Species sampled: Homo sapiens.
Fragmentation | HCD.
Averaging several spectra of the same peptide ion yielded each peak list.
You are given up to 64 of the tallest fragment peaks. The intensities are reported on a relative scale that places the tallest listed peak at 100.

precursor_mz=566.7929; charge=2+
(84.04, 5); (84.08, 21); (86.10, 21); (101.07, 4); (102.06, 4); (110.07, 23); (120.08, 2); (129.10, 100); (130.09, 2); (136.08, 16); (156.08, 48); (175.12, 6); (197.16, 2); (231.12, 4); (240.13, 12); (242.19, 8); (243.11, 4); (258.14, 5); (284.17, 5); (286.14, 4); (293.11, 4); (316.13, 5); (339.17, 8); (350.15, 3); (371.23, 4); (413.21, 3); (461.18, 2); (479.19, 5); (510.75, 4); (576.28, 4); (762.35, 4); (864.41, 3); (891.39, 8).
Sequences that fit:
1) IKEWYEKH - 0.99
PTMs: none; Chemical formula: C54H77N13O14; Monoisotopic mass: 1131.5713 Da; Share of listed intensity explained: 59%; Backbone bonds with an ion: 6 of 7; Source protein: Keratin, type I cytoskeletal 10 (KRT10, P13645); Location: 178-185; Protein's organism: Homo sapiens
Fragment matches: 156.08 is y(1) | 110.07 is Imm-H | 86.10 is Imm-L/I | 84.08 is Imm-K-NH3 | 136.08 is Imm-Y | 240.13 is internal KE-H2O | 891.39 is y(6) | 242.19 is b(2) | 479.19 is internal EWY | 258.14 is internal KE | 84.04 is Imm-E-H2O | 284.17 is y(2) | 316.13 is internal EW | 102.06 is Imm-E | 371.23 is b(3) | 762.35 is y(5) | 576.28 is y(4) | 293.11 is internal YE | 413.21 is y(3) | 350.15 is internal WY | 461.18 is internal EWY-H2O